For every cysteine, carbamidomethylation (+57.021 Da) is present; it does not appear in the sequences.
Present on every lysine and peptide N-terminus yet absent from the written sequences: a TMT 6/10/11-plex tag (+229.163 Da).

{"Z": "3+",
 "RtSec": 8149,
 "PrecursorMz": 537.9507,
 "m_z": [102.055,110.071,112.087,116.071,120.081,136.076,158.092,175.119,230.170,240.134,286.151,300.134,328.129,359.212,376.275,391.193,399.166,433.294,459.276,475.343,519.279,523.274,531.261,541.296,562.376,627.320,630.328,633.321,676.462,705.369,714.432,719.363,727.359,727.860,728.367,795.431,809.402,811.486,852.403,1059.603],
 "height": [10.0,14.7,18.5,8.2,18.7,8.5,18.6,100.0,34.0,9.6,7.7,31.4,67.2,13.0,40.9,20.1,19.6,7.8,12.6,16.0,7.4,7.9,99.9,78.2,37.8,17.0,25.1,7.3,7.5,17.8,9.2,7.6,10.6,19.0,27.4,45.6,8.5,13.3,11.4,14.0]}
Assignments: 102.055 (E immonium) | 112.087 (R-NH3 immonium) | 158.092 (y(1)-NH3) | 175.119 (y(1)) | 230.170 (whole tag) | 286.151 (y(2)-H2O) | 359.212 (b(1)) | 391.193 (y(3)) | 531.261 (b(3)) | 541.296 (y(9)(2+)) | 627.320 (y(11)(2+)) | 630.328 (b(4)) | 852.403 (y(7)-NH3)
Peptide matches:
  EGDVLTLLESER plus a sodium ion in place of a proton (+21.982 Da), site not determined - 40%

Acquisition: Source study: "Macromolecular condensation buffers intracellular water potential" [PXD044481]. This sample is of Mus musculus origin. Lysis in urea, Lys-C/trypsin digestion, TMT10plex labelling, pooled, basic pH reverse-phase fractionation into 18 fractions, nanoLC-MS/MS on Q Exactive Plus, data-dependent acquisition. Protein cleavage by trypsin. Fragmentation = HCD.